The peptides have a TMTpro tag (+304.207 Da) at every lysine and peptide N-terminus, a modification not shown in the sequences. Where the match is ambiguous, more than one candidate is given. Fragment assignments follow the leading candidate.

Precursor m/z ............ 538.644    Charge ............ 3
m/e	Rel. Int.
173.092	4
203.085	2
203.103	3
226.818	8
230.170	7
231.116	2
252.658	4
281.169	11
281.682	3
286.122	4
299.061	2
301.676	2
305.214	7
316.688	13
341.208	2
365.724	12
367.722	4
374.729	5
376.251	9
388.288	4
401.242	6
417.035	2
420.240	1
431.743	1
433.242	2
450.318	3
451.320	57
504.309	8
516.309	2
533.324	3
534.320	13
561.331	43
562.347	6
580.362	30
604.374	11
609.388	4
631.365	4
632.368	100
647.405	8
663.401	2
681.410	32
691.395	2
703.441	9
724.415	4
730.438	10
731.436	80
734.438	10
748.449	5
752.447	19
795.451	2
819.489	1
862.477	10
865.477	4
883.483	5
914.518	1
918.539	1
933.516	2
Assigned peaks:
451.320 → y(1)
580.362 → y(2)
681.410 → y(3)
341.208 → y(3) 2+
752.447 → y(4)
883.483 → y(5)
376.251 → b(1)
504.309 → b(2)
561.331 → b(3)
632.368 → b(4)
731.436 → b(5)
862.477 → b(6)
933.516 → b(7)
562.347 → y(2)-H2O
281.682 → y(2)-H2O 2+
663.401 → y(3)-H2O
734.438 → y(4)-H2O
367.722 → y(4)-H2O 2+
865.477 → y(5)-H2O
433.242 → y(5)-H2O 2+
604.374 → a(4)
703.441 → a(5)
173.092 → internal AT
203.085 → internal MA
231.116 → internal VM
305.214 → tag ion
Rank 1: AQGAVMATEK
Certainty: confident, 99%
Close rivals: none in contention
Modified residues: only the fixed ones
Molecular formula: C57[13C]14H122N14[15N]4O21S
Calculated monoisotopic mass: 1612.9104 Da
Share of listed intensity explained: 76%
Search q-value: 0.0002

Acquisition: Enzymatic digestion was performed using trypsin. The instrument used was Orbitrap Fusion Lumos.